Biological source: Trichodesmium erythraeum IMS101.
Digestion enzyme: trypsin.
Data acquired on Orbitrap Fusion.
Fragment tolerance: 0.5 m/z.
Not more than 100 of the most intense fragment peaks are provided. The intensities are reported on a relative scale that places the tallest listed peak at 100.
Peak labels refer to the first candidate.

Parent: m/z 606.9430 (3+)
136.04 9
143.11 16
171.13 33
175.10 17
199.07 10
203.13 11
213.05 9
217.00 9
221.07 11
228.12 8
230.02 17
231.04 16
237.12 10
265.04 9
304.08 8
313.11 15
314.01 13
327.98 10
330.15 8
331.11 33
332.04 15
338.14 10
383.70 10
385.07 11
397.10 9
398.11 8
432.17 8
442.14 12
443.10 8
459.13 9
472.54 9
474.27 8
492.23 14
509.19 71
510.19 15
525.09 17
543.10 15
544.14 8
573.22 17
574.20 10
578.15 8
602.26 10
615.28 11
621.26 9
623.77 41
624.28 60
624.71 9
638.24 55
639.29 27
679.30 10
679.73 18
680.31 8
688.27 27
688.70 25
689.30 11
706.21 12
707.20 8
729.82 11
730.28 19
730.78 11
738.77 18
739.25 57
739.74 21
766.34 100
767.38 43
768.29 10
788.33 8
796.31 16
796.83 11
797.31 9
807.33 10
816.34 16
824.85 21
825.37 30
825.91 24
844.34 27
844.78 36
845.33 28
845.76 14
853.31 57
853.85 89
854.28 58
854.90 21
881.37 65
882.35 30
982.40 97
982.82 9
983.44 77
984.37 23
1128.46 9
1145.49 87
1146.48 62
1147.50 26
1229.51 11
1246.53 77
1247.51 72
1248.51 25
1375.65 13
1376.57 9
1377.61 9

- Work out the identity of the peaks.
  175.10 is y1, 338.14 is y2, 509.19 is y4, 638.24 is y5, 766.34 is y6, 383.70 is y6(2+), 881.37 is y7, 982.40 is y8, 1145.49 is y9, 1246.53 is y10, 624.28 is y10(2+), 1375.65 is y11, 688.27 is y11(2+), 739.25 is y12(2+), 796.31 is y13(2+), 824.85 is y14(2+), 853.85 is y15(2+), 171.13 is b2, 228.12 is b3, 621.26 is y5-NH3, 432.17 is y7-H2O(2+), 1128.46 is y9-NH3, 1229.51 is y10-NH3, 788.33 is y13-NH3(2+), 143.11 is a2, 492.23 is y4-NH3 or y8(2+), 573.22 is b6 or y9(2+), 136.04 is imm Y, 510.19 is y4 isotope, 639.29 is y5 isotope, 767.38 is y6 isotope, 882.35 is y7 isotope, 1146.48 is y9 isotope, 1247.51 is y10 isotope, 1376.57 is y11 isotope

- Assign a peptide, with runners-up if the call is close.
  LGGDTETYTDKEGNYR
Confidence: 0.99
Competing matches: none

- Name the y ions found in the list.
  y1, y2, y4, y5, y6, y7, y8, y9, y10, y11, y12, y13, y14 and y15.

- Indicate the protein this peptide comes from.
  Alpha-1,4 glucan phosphorylase (Tery_0218, Q119W7), residues 205 to 220.